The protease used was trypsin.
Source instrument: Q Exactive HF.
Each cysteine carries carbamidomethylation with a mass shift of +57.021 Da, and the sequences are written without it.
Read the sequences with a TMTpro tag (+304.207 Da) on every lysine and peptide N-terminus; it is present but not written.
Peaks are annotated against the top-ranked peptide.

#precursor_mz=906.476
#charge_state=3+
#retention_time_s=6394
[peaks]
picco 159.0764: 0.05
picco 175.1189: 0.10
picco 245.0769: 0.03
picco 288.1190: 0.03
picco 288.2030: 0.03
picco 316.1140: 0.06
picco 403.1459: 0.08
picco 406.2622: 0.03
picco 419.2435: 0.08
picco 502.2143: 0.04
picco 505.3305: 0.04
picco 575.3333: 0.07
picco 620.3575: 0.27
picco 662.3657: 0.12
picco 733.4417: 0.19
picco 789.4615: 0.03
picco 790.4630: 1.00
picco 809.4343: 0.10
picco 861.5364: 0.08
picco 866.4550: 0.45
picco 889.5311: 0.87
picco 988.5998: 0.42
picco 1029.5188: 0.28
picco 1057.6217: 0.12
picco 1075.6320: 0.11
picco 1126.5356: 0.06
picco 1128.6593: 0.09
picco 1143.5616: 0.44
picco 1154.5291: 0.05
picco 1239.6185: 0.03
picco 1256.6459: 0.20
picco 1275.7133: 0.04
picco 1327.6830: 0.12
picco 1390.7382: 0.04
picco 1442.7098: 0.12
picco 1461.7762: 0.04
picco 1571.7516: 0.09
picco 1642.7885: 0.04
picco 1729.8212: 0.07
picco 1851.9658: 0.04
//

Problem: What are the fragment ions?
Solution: {"159.0764": "internal SA", "175.1189": "y1", "245.0769": "internal ED", "288.1190": "internal SAE", "288.2030": "y2", "316.1140": "internal AED", "403.1459": "internal SAED", "406.2622": "b1", "419.2435": "y3", "505.3305": "b2", "575.3333": "y5", "620.3575": "b3", "662.3657": "y6", "733.4417": "b4", "790.4630": "b5", "809.4343": "y7", "861.5364": "a6", "866.4550": "y8", "889.5311": "b6", "988.5998": "b7", "1029.5188": "y9", "1057.6217": "b8-H2O", "1075.6320": "b8", "1126.5356": "y10-NH3", "1128.6593": "b9-H2O", "1143.5616": "y10", "1239.6185": "y11-NH3", "1256.6459": "y11", "1275.7133": "b10", "1327.6830": "y12", "1390.7382": "b11", "1442.7098": "y13", "1461.7762": "b12", "1571.7516": "y14", "1642.7885": "y15", "1729.8212": "y16", "1851.9658": "b15"}

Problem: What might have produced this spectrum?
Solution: {"TVDIGVVSAEDALNYGFSGVMLR": "99%"}

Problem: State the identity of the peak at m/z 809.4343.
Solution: The peak at m/z 809.4343 comes from y7, that is, the last 7 residues (FSGVMLR), charge 1+.

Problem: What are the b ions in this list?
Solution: b1, b2, b3, b4, b5, b6, b7, b8, b10, b11, b12 and b15.

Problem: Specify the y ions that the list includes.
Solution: y1, y2, y3, y5, y6, y7, y8, y9, y10, y11, y12, y13, y14, y15 and y16.

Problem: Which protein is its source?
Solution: NADH dehydrogenase [ubiquinone] iron-sulfur protein 2, mitochondrial (Ndufs2, Q641Y2), residues 272 to 294.